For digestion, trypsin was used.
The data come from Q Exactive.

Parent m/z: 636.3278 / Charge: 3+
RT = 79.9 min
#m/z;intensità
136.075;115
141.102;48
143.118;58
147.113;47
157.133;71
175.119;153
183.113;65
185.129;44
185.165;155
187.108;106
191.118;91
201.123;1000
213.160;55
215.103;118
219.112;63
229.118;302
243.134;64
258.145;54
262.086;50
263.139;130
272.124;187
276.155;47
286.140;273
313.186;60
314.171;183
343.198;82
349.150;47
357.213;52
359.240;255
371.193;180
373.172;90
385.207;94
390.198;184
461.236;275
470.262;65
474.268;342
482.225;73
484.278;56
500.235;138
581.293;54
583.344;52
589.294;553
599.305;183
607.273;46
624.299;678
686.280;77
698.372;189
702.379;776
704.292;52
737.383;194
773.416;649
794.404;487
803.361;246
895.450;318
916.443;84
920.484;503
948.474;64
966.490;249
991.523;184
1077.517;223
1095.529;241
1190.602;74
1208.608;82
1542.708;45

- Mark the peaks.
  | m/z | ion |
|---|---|
| 175.119 | y1 +R |
| 359.240 | y3 +AL |
| 474.268 | y4 +D |
| 589.294 | y5 +D |
| 702.379 | y6 +L |
| 773.416 | y7 +A |
| 920.484 | y8 +F |
| 991.523 | y9 +A |
| 213.160 | b2 +LV |
| 803.361 | b7 |
| 916.443 | b8 +L |
| 185.165 | a2 |
| 314.171 | internal-ELA |

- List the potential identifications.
  LVTC[Carbamidomethyl]AEELAFALDDALR
Est. probability: 99%
Competing matches: none
Probably co-isolated: DLGVDVVIEATGIYANEK, 3+, precursor 636.00. Ions: y1 147.113, b2 229.118, y2 276.155, b3 286.140, b4 385.207, y3 390.198, y4 461.236, b5 500.235, b6 599.305, y5 624.299, b7 698.372, y6 737.383, y7 794.404, y8 895.450, y9 966.490, y10 1095.529